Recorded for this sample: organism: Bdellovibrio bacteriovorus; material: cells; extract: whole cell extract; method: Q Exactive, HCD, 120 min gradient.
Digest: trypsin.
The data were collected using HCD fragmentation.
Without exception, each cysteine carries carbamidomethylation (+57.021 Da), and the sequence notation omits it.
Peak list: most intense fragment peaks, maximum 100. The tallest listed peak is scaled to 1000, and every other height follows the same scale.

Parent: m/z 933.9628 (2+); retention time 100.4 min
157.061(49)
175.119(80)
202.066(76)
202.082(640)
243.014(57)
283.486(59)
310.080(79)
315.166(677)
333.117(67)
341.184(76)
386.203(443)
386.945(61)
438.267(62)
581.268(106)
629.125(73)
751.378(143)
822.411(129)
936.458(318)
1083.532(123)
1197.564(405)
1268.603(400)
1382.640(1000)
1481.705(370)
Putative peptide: SNLAVNANFNAAVNYER [99%]
Mods: none
Theoretical neutral mass: 1865.9020 Da
Precursor mass error: +4.8 ppm
Matched intensity: 88%
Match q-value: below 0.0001
Protein: Adventurous gliding motility protein U (agmU, Q6MPL7)
Protein positions: 705-721
Measured neutral mass: 1865.911 Da
Stretches of unproven order: S1-N2, A12-V13, N14-E16
Ions assigned:
175.119 y1
581.268 y4
751.378 y6
822.411 y7
936.458 y8
1083.532 y9
1197.564 y10
1268.603 y11
1382.640 y12
1481.705 y13
202.082 b2
315.166 b3
386.203 b4